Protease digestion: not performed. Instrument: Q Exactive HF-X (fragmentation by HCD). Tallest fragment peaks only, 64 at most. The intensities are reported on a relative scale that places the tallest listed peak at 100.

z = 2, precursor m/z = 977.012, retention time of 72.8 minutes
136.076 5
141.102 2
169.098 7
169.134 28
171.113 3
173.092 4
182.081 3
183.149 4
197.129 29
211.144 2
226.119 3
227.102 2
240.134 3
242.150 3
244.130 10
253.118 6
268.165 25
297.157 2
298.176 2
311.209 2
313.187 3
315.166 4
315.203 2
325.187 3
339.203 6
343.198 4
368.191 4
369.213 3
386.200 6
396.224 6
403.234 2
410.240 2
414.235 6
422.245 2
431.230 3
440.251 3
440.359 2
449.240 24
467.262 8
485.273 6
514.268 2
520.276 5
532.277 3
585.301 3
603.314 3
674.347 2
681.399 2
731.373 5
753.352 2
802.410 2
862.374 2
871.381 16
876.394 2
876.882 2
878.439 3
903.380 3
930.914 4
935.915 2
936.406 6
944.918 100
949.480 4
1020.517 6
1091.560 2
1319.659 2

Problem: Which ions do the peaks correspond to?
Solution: 182.081 -> y(1) +Y; 253.118 -> y(2) +A; 449.240 -> y(4) +PV; 520.276 -> y(5) +A; 173.092 -> b(2) +TA; 244.130 -> b(3) +A; 343.198 -> b(4) +V; 414.235 -> b(5) +A; 485.273 -> b(6) +A; 681.399 -> b(8) +PV; 431.230 -> y(4)-H2O; 1020.517 -> y(10)-H2O; 226.119 -> b(3)-H2O; 325.187 -> b(4)-H2O; 396.224 -> b(5)-H2O; 467.262 -> b(6)-H2O; 315.203 -> a(4); 240.134 -> int. AAP; 242.150 -> int. AAV; 268.165 -> int. APV; 313.187 -> int. AAVA; 339.203 -> int. VAAP; 532.277 -> int. PVAYT; 603.314 -> int. PVAYTA; 136.076 -> imm Y

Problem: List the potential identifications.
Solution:
#1 TAAVAAPVAYTAQFAAPVAY	firm